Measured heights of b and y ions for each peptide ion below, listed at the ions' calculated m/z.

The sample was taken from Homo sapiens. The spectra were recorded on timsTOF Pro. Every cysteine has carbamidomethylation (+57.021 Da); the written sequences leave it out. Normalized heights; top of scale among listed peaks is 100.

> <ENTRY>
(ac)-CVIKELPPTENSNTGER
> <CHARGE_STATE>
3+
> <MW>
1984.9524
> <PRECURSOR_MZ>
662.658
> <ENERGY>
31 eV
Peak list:
842.929 : 100.0 [y_15²⁺],
657.818 : 81.5 [y_12²⁺],
302.117 : 78.7 [b_2],
662.334 : 65.7 [b_11²⁺],
892.463 : 59.3 [y_16²⁺],
415.201 : 49.1 [b_3],
543.296 : 49.1 [b_4],
786.387 : 49.1 [y_14²⁺],
605.313 : 33.3 [b_10²⁺],
601.276 : 32.4 [y_11²⁺],
576.274 : 23.1 [y_5],
663.306 : 10.2 [y_6],
906.391 : 9.3 [y_8]

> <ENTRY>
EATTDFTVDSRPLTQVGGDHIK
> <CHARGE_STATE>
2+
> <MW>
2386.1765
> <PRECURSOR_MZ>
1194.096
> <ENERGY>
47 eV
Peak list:
766.325 : 100.0 [b_7],
980.421 : 81.9 [b_9],
865.394 : 80.6 [b_8],
626.326 : 75.0 [y_6],
954.500 : 48.6 [y_9],
1164.637 : 48.6 [y_11],
397.256 : 37.5 [y_3],
665.278 : 30.6 [b_6],
1223.554 : 13.9 [b_11],
1320.738 : 13.9 [y_12]

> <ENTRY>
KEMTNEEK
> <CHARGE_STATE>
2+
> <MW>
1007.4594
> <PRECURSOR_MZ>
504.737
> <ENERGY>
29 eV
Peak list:
604.276 : 100.0 [b_5],
405.198 : 87.0 [y_3],
276.155 : 82.6 [y_2],
620.289 : 82.6 [y_5],
490.233 : 78.3 [b_4],
862.361 : 76.1 [b_7],
258.145 : 56.5 [b_2],
751.329 : 56.5 [y_6],
880.372 : 23.9 [y_7]